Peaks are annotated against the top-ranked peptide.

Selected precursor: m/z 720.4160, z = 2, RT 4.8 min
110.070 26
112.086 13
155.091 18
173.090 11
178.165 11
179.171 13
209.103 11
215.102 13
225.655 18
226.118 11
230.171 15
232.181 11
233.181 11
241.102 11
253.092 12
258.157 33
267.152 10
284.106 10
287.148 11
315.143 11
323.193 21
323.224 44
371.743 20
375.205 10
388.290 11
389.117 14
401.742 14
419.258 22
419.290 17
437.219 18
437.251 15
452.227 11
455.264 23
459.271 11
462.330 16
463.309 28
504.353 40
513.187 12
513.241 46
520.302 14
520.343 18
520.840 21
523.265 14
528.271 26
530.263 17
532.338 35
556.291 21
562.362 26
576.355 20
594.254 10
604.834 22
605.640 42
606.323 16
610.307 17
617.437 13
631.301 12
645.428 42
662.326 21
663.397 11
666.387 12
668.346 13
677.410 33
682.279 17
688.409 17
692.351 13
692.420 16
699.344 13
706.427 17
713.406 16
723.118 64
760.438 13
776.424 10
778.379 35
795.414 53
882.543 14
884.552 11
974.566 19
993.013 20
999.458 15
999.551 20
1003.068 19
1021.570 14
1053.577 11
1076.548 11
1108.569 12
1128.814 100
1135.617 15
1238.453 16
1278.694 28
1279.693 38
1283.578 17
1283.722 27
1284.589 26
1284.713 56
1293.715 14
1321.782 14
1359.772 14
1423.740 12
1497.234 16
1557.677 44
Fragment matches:
mz,ion
112.086,immonium R-NH3
419.258,b(1)
504.353,a(2)
513.241,y(5)-NH3
530.263,y(5)
532.338,b(2)
617.437,a(3)
645.428,b(3)
778.379,y(8)-NH3
795.414,y(8)
1021.570,y(10)
Proposed sequence: [+304.2071]-NLLPPAPGNSR
Match confidence: probable
PTMs: a TMTpro tag on the N-terminus
Formula: C57[13C]7H107N17[15N]2O18
Mass error: -3.0 ppm
Explained intensity: 16%
Cleavages seen: 4 of 10
Source protein: Plexin-A1 (PLXNA1, Q9UIW2)
Organism: Homo sapiens
Precursor neutral mass: 1438.817 Da

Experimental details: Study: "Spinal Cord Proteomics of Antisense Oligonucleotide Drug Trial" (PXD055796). This one is from Homo sapiens. The proteins were cleaved with trypsin. Instrument: Orbitrap Astral, HCD.